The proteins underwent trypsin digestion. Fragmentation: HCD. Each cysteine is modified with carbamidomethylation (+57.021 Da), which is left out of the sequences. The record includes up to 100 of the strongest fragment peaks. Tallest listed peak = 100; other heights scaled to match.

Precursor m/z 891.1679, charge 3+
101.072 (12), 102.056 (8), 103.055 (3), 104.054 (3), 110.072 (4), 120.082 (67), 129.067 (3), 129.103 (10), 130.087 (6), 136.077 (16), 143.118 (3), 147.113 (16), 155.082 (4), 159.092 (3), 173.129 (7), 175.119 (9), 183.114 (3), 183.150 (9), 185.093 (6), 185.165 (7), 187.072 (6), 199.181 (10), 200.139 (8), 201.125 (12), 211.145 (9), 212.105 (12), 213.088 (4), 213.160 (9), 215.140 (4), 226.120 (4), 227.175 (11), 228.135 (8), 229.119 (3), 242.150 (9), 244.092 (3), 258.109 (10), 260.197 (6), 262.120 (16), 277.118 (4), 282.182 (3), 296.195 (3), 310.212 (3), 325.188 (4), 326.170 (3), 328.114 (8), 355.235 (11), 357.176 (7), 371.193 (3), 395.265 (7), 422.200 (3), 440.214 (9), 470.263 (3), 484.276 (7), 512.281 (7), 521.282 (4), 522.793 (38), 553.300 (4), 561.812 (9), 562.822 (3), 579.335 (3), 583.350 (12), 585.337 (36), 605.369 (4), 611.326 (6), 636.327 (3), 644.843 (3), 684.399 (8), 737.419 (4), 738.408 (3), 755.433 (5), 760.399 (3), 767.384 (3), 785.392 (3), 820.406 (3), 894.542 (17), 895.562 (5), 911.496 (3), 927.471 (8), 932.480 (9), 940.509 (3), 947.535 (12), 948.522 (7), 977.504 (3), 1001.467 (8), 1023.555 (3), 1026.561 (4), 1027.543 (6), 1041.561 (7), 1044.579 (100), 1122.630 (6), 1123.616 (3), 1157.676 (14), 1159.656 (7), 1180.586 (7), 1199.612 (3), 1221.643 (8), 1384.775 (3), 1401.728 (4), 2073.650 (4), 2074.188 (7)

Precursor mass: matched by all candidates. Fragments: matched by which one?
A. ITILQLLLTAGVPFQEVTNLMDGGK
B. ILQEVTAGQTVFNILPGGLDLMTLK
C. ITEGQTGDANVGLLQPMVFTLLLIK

B.

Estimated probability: 0.99
Assigned peaks:
immonium Q	101.07
immonium E	102.06
immonium M	104.05
immonium F	120.08
internal-AG	129.07
y1-H2O+	129.10
y1-NH3+	130.09
y1+	147.11
internal-PG	155.08
internal-VT-CO	173.13
internal-VT-H2O	183.11
internal-LP-CO	183.15
a2+	199.18
internal-NI-CO	200.14
internal-VT	201.13
internal-LP	211.15
internal-PGG	212.11
internal-TL	215.14
b2+	227.18
internal-NI	228.14
internal-EV	229.12
internal-LQ	242.15
internal-QE	258.11
y2+	260.20
internal-FN	262.12
internal-LPGG	325.19
b3+	355.24
internal-QEV	357.18
internal-LQE	371.19
internal-PGGLD	440.21
internal-LQEV	470.26
b4+	484.28
y10++	522.79
internal-PGGLDL	553.30
y11++	579.34
b5+	583.35
y5+	605.37
b6+	684.40
b7-H2O+	737.42
b7-NH3+	738.41
b7+	755.43
b9+	940.51
y9+	947.54
b10-H2O+	1023.56
y10-H2O+	1026.56
y10-NH3+	1027.54
b10+	1041.56
y10+	1044.58
b11-H2O+	1122.63
b11-NH3+	1123.62
y11+	1157.68
y13+	1384.78
b13+	1401.73